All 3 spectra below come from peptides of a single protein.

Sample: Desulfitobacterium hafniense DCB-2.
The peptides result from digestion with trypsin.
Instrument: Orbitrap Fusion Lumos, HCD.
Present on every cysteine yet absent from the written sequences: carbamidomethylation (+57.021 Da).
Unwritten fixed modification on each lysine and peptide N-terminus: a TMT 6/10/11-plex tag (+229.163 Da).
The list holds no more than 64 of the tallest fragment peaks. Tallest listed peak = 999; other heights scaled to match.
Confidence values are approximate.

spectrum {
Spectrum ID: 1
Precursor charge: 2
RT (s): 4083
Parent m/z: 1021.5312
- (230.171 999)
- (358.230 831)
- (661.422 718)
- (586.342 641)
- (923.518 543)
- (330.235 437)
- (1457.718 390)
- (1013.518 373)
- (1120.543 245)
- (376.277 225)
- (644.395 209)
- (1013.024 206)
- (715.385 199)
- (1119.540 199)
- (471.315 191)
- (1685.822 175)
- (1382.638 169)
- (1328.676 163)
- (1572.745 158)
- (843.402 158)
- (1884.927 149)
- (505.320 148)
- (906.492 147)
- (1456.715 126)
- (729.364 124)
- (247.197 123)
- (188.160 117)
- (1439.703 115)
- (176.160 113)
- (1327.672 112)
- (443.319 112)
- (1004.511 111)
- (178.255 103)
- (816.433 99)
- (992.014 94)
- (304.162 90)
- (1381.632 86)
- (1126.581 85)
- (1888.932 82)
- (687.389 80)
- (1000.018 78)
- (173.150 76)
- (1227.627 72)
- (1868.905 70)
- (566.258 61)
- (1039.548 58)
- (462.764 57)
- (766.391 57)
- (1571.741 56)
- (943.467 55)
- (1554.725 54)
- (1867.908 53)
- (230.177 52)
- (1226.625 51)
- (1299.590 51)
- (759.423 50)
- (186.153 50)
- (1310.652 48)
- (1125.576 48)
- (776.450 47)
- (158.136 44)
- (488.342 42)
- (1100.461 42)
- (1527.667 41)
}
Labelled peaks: 376.28 -> y1, 505.32 -> y2, 661.42 -> y3, 776.45 -> y4, 923.52 -> y5, 1125.58 -> y7, 1226.63 -> y8, 1327.67 -> y9, 1456.72 -> y10, 1571.74 -> y11, 358.23 -> b1, 471.32 -> b2, 586.34 -> b3, 715.39 -> b4, 816.43 -> b5, 1004.51 -> b7, 1119.54 -> b8, 1381.63 -> b10, 644.40 -> y3-NH3, 759.42 -> y4-NH3, 906.49 -> y5-NH3, 1310.65 -> y9-NH3, 1554.73 -> y11-NH3, 330.24 -> a1, 443.32 -> a2, 687.39 -> a4, 1013.02 -> p-NH3^2, 230.17 -> tag ion, 1013.52 -> p-NH3^2+i, 1120.54 -> b8+i, 1227.63 -> y8+i, 1328.68 -> y9+i
Leading candidate: QIDETTSDFDREK
How sure: near certain

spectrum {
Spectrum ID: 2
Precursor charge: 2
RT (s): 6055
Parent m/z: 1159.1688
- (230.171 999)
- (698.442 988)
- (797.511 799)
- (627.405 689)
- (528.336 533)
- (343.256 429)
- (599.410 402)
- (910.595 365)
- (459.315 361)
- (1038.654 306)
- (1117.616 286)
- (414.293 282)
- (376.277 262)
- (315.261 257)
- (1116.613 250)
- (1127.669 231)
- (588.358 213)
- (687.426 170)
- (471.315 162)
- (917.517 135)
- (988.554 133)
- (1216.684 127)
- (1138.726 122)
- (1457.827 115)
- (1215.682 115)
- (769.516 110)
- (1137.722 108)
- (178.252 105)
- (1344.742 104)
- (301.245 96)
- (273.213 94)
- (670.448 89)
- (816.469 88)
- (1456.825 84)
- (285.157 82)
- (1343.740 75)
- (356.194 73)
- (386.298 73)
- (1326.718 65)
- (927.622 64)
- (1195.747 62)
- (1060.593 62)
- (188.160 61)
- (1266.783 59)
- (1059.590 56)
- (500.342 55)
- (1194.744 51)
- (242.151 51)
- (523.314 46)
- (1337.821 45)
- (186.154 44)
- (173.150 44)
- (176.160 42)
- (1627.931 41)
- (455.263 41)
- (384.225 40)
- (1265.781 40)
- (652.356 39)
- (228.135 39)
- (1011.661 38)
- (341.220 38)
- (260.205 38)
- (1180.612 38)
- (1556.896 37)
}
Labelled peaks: 376.28 -> y1, 523.31 -> y2, 652.36 -> y3, 1180.61 -> y9, 343.26 -> b1, 414.29 -> b2, 471.32 -> b3, 528.34 -> b4, 627.41 -> b5, 698.44 -> b6, 797.51 -> b7, 910.60 -> b8, 1038.65 -> b9, 1137.72 -> b10, 1194.74 -> b11, 1265.78 -> b12, 459.32 -> y2-CH4SO, 588.36 -> y3-CH4SO, 687.43 -> y4-CH4SO, 816.47 -> y5-CH4SO, 917.52 -> y6-CH4SO, 988.55 -> y7-CH4SO, 1059.59 -> y8-CH4SO, 1116.61 -> y9-CH4SO, 1215.68 -> y10-CH4SO, 1343.74 -> y11-CH4SO, 1456.83 -> y12-CH4SO, 315.26 -> a1, 386.30 -> a2, 500.34 -> a4, 599.41 -> a5, 670.45 -> a6, 769.52 -> a7, 228.14 -> internal QV, 242.15 -> internal IQ, 285.16 -> internal QVG, 341.22 -> internal VIQ, 356.19 -> internal QVGA, 230.17 -> tag ion, 1060.59 -> y8-CH4SO+i, 1117.62 -> y9-CH4SO+i, 1138.73 -> b10+i, 1195.75 -> b11+i, 1216.68 -> y10-CH4SO+i, 1266.78 -> b12+i, 1344.74 -> y11-CH4SO+i, 1457.83 -> y12-CH4SO+i
Leading candidate: LAGGVAVIQVGAATEVEM[+15.9949]K
How sure: near certain

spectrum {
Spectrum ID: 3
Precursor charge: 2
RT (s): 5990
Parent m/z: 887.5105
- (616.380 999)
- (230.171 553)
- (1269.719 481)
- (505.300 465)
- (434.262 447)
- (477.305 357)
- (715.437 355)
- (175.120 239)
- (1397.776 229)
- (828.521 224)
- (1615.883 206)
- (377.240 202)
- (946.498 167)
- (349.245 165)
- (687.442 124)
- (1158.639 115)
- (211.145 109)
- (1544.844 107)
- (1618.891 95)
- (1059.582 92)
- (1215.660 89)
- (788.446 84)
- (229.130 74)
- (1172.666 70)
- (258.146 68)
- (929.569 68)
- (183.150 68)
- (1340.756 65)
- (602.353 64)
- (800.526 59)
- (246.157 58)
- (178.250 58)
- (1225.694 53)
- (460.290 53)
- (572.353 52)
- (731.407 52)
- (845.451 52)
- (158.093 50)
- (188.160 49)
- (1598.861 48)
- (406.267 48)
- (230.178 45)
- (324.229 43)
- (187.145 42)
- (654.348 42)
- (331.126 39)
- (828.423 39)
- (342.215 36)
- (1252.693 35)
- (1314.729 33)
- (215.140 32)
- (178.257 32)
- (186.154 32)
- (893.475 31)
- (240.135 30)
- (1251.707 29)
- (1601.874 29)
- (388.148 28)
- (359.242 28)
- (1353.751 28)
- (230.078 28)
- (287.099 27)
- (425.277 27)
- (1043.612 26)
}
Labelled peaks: 175.12 -> y1, 246.16 -> y2, 359.24 -> y3, 460.29 -> y4, 616.38 -> y6, 731.41 -> y7, 845.45 -> y8, 946.50 -> y9, 1059.58 -> y10, 1172.67 -> y11, 1269.72 -> y12, 1340.76 -> y13, 1397.78 -> y14, 377.24 -> b1, 434.26 -> b2, 505.30 -> b3, 602.35 -> b4, 715.44 -> b5, 828.52 -> b6, 929.57 -> b7, 1043.61 -> b8, 1158.64 -> b9, 1215.66 -> b10, 1314.73 -> b11, 158.09 -> y1-NH3, 229.13 -> y2-NH3, 342.22 -> y3-NH3, 828.42 -> y8-NH3, 1251.71 -> y12-H2O, 1252.69 -> y12-NH3, 349.25 -> a1, 406.27 -> a2, 477.31 -> a3, 687.44 -> a5, 800.53 -> a6, 183.15 -> internal PL-CO, 187.15 -> internal IT-CO, 211.15 -> internal PL, 215.14 -> internal IT, 230.08 -> internal ND, 240.14 -> internal GVT-H2O, 258.15 -> internal GVT, 287.10 -> internal NDG, 324.23 -> internal PLI, 331.13 -> internal TND, 388.15 -> internal TNDG, 425.28 -> internal PLIT, 654.35 -> internal PLITND, 230.17 -> tag ion
Leading candidate: FGAPLITNDGVTIAR
How sure: near certain

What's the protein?
Chaperonin GroEL (groEL, B8FNT7).

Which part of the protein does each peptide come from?
FGAPLITNDGVTIAR (43-57), QIDETTSDFDREK (350-362), LAGGVAVIQVGAATEVEMK (370-388).

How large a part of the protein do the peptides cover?
covered=47; length=544 residues; coverage=9%